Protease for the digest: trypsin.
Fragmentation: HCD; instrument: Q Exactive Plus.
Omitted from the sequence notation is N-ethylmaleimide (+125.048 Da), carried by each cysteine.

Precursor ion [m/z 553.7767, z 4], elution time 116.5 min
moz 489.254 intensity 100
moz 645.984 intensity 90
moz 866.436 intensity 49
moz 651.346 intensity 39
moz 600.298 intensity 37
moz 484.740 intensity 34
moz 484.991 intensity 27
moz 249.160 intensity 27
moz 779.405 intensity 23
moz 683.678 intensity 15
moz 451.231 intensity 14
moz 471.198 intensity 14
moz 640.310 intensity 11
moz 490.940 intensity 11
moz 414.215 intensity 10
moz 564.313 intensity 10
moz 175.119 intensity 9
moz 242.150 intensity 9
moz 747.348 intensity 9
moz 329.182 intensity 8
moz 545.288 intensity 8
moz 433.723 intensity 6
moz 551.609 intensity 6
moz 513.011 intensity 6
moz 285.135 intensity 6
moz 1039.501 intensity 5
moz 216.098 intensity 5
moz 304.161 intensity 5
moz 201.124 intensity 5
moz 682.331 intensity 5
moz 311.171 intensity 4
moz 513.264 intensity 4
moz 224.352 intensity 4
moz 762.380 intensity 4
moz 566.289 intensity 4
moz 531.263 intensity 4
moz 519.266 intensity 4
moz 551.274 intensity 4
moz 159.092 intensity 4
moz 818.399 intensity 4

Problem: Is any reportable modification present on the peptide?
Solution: The answer is no.

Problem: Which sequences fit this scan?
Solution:
1. YLHFADNRRPPYYGTWR, 99%

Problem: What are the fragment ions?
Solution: immonium W = 159.092, y1 = 175.119, a2 = 249.160, internal-HF = 285.135, b3 = 414.215, internal-HFAD = 471.198, y15^4 = 484.740, y15^4+i = 484.991, y11^3 = 489.254, y16^4 = 513.011, y16^4+i = 513.264, y4 = 519.266, y13^3 = 551.274, y13^3+i = 551.609, y14^3 = 600.298, y15^3 = 645.984, y5 = 682.331, y16^3 = 683.678, b6 = 747.348, y8 = 1039.501